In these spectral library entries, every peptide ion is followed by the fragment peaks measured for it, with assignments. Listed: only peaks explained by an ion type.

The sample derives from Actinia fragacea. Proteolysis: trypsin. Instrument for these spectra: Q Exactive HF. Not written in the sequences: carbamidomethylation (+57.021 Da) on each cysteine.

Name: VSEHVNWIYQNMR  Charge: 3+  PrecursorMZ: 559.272
101.071 = 5 imm Q,
102.055 = 8 imm E,
104.053 = 6 imm M,
110.071 = 26 imm H,
136.075 = 49 imm Y,
158.092 = 5 y1-NH3,
159.091 = 27 imm W,
159.112 = 2 a2,
175.118 = 20 y1,
187.107 = 3 b2,
217.081 = 3 internal-SE,
237.134 = 3 internal-HV,
243.108 = 3 internal-QN,
246.090 = 3 internal-NM,
267.108 = 5 internal-EH,
289.132 = 2 y2-NH3,
292.128 = 8 internal-YQ,
306.158 = 5 y2,
354.139 = 8 internal-SEH,
403.174 = 6 y3-NH3,
406.170 = 3 internal-YQN,
412.704 = 9 y6^2+,
420.200 = 15 y3,
425.214 = 5 a4,
453.207 = 13 b4,
524.280 = 6 a5,
530.248 = 4 y4-H2O,
531.231 = 7 y4-NH3,
534.261 = 4 b5-H2O,
548.258 = 28 y4,
552.274 = 11 b5,
638.323 = 3 a6,
666.317 = 23 b6,
694.288 = 4 y5-NH3,
711.320 = 100 y5,
824.403 = 20 y6,
834.386 = 4 b7-H2O,
835.374 = 4 b7-NH3,
852.395 = 24 b7,
1010.482 = 2 y7,
1124.527 = 4 y8
Confidence: 0.99

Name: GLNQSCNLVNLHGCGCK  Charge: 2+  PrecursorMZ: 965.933
101.071 = 6 imm Q,
110.071 = 6 imm H,
129.102 = 8 y1-H2O,
143.117 = 19 a2,
147.112 = 11 y1,
171.112 = 15 b2,
216.097 = 10 internal-QS,
243.107 = 40 internal-NQ,
285.155 = 20 b3,
307.142 = 10 y2,
330.139 = 8 internal-NQS,
364.163 = 19 y3,
413.214 = 11 b4,
483.219 = 9 b5-NH3,
500.245 = 11 b5,
524.195 = 19 y4,
581.214 = 89 y5,
718.271 = 76 y6,
757.286 = 9 b7-NH3,
759.833 = 9 y13^2+,
774.316 = 7 b7,
814.862 = 7 y14-H2O^2+,
815.349 = 10 y14-NH3^2+,
831.357 = 26 y7,
870.374 = 15 b8-NH3,
872.364 = 14 y15-NH3^2+,
880.885 = 11 y15^2+,
881.385 = 15 y15^2+ iso1,
887.396 = 7 b8,
928.376 = 13 y8-NH3,
945.397 = 100 y8,
956.930 = 10 precursor-H2O^2+,
957.421 = 31 precursor-NH3^2+,
1044.467 = 85 y9,
1157.554 = 35 y10,
1271.587 = 29 y11,
1350.653 = 14 b12,
1414.591 = 11 y12-NH3,
1431.620 = 39 y12,
1518.650 = 52 y13
Confidence: 0.99

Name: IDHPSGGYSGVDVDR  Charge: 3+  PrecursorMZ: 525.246
110.071 = 63 imm H,
129.102 = 51 internal-GV-CO,
136.075 = 100 imm Y,
157.096 = 10 internal-GV,
175.118 = 57 y1,
185.091 = 7 internal-PS,
201.123 = 9 a2,
229.116 = 9 b2,
235.118 = 6 internal-HP,
251.099 = 7 internal-YS,
253.093 = 7 internal-DH,
273.118 = 11 y2-NH3,
290.144 = 8 y2,
366.175 = 19 b3,
389.213 = 34 y3,
484.221 = 6 y9^2+,
504.238 = 85 y4,
603.303 = 10 y5,
660.329 = 30 y6,
664.299 = 15 b7,
747.359 = 19 y7,
799.368 = 8 a8,
827.359 = 11 b8,
953.400 = 9 b10-H2O,
971.417 = 13 b10
Confidence: 0.99

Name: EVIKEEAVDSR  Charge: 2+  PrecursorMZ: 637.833
102.055 = 10 a1,
112.087 = 5 imm R-NH3,
171.112 = 6 internal-AV,
175.070 = 5 internal-DS-CO,
175.118 = 20 y1,
201.122 = 48 a2,
203.065 = 7 internal-DS,
211.107 = 6 b2-H2O,
229.117 = 55 b2,
240.133 = 7 internal-KE-H2O,
242.185 = 19 internal-IK,
258.143 = 9 internal-KE,
262.150 = 100 y2,
300.153 = 5 internal-EAV,
342.201 = 6 b3,
377.177 = 7 y3,
467.232 = 28 y8^2+,
476.242 = 8 y4,
523.774 = 19 y9^2+,
547.281 = 14 y5,
581.324 = 8 b5-H2O,
599.333 = 7 b5,
628.825 = 36 precursor-H2O^2+,
676.322 = 35 y6,
787.354 = 5 y7-H2O,
805.363 = 78 y7,
933.456 = 54 y8,
1013.506 = 8 b9,
1046.538 = 25 y9
Confidence: 0.99